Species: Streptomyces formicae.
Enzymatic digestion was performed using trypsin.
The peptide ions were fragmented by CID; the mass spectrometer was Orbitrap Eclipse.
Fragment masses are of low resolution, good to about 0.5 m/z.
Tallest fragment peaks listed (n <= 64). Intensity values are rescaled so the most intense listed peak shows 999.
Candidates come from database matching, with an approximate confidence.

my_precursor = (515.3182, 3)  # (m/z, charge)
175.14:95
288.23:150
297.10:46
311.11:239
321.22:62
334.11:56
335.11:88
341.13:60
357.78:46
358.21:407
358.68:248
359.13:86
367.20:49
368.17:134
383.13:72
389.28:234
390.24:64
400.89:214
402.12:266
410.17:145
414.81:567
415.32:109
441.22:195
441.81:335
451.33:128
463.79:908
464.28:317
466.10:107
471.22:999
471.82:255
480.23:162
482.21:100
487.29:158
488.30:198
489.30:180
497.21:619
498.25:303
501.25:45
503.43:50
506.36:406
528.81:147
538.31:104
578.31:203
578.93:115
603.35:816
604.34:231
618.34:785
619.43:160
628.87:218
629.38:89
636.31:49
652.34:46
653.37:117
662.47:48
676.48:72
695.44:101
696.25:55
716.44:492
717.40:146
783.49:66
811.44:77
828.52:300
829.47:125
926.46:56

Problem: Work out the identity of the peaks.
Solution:
- y1, 175.14
- y2, 288.23
- y6^2, 358.68
- y3, 389.28
- b5^2, 414.81
- y8^2, 463.79
- b6^2, 471.22
- y4, 488.30
- b8^2, 578.31
- y5, 603.35
- y5 iso1, 604.34
- b3, 618.34
- b3 iso1, 619.43
- b9^2, 628.87
- b10-H2O^2, 676.48
- y6, 716.44
- y6 iso1, 717.40
- b5, 828.52
- y8, 926.46

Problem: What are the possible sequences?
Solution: (tmtpro)-LAEPLLDVTIR
Reliability: 99%

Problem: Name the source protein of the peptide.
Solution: AAA ATPase forming ring-shaped complexes (arc, A0A291Q4L0), residues 185 to 195.